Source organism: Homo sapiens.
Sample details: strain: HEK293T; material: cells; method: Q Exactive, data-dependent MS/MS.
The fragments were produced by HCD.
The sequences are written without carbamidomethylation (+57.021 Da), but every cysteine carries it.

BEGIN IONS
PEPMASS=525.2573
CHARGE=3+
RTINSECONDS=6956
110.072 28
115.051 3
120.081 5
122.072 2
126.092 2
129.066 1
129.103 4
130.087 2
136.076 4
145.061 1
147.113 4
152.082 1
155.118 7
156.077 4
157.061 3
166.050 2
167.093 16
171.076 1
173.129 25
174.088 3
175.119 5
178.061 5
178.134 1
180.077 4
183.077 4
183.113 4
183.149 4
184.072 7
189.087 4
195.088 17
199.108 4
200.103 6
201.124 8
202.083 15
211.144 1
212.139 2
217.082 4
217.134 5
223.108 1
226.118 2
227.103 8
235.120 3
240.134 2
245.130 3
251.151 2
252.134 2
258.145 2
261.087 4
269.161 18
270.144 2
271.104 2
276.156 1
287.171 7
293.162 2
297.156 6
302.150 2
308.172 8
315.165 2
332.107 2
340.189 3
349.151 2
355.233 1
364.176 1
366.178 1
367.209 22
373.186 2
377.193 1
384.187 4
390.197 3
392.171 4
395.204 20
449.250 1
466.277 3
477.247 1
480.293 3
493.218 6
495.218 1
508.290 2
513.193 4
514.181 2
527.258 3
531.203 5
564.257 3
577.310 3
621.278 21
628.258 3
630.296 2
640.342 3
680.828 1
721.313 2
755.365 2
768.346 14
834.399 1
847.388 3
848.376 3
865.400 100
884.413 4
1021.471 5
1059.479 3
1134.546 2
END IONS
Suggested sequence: GGSLSLGHPFGATGCR [almost certain]
PTMs: only the fixed ones
Molecular formula: C66H104N22O21S
Monoisotopic mass: 1572.7467 Da
Precursor error: +2.1 ppm
Share of listed intensity explained: 64%
Bond coverage: 11 of 15
From protein: Trifunctional enzyme subunit beta, mitochondrial (HADHB, P55084)
Location: 421-436
Order not shown by the fragments: S5-L6, G7-H8, G14-C15
What each peak is:
* 175.119 = y(1)
* 392.171 = y(3)
* 493.218 = y(4)
* 564.257 = y(5)
* 621.278 = y(6)
* 768.346 = y(7)
* 865.400 = y(8)
* 1059.479 = y(10)
* 630.296 = y(12)++
* 115.051 = b(2)
* 202.083 = b(3)
* 315.165 = b(4)
* 477.247 = b(10)++
* 847.388 = y(8)-H2O
* 848.376 = y(8)-NH3
* 184.072 = b(3)-H2O
* 297.156 = b(4)-H2O
* 384.187 = b(5)-H2O
* 174.088 = a(3)
* 287.171 = a(4)
* 129.066 = int. GA
* 145.061 = int. GS
* 167.093 = int. GH-CO
* 173.129 = int. SL-CO
* 183.113 = int. SL-H2O
* 195.088 = int. GH
* 201.124 = int. SL
* 217.134 = int. PF-CO
* 235.120 = int. HP
* 240.134 = int. GSL-H2O
* 245.130 = int. PF
* 258.145 = int. GSL
* 302.150 = int. PFG
* 308.172 = int. LGH
* 373.186 = int. PFGA
* 395.204 = int. SLGH
* 110.072 = Imm-H
* 120.081 = Imm-F